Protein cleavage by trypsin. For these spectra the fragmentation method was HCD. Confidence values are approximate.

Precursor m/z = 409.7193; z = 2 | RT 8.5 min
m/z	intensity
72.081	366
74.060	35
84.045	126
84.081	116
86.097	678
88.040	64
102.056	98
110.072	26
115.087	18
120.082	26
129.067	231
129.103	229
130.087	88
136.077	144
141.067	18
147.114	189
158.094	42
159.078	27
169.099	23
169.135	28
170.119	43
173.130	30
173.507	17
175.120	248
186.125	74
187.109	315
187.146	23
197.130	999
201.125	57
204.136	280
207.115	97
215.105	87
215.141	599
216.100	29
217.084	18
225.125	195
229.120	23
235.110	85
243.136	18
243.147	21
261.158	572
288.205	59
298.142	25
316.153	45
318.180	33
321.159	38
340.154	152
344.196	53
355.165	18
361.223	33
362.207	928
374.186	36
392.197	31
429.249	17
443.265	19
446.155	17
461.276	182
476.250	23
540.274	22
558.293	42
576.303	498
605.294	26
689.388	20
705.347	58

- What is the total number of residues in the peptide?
  It has 8 residues.

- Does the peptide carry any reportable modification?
  Modifications to report: none.

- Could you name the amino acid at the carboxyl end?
  Lysine [K].

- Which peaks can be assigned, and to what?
  imm(V) = 72.081, imm(T) = 74.060, imm(E-H2O) = 84.045, imm(K-NH3) = 84.081, imm(L/I) = 86.097, imm(D) = 88.040, a1 = 102.056, y1-H2O = 129.103, y1-NH3 = 130.087, int. TG-H2O = 141.067, y1 = 147.114, int. TG = 159.078, int. VT-CO = 173.130, y2-H2O = 186.125, y2-NH3 = 187.109, int. VT = 201.125, y2 = 204.136, int. DV = 215.105, a2 = 215.141, int. TGG = 216.100, b2-H2O = 225.125, int. ID = 229.120, b2 = 243.136, y3-H2O = 243.147, y3 = 261.158, int. DVT-H2O = 298.142, int. DVT = 316.153, b3-H2O = 340.154, y4-H2O = 344.196, y4 = 362.207, y5-H2O = 443.265, y5 = 461.276, b5-H2O = 540.274, y6-H2O = 558.293, y6 = 576.303, y7 = 689.388

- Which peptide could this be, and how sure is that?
  EIDVTGGK
Certainty: 99%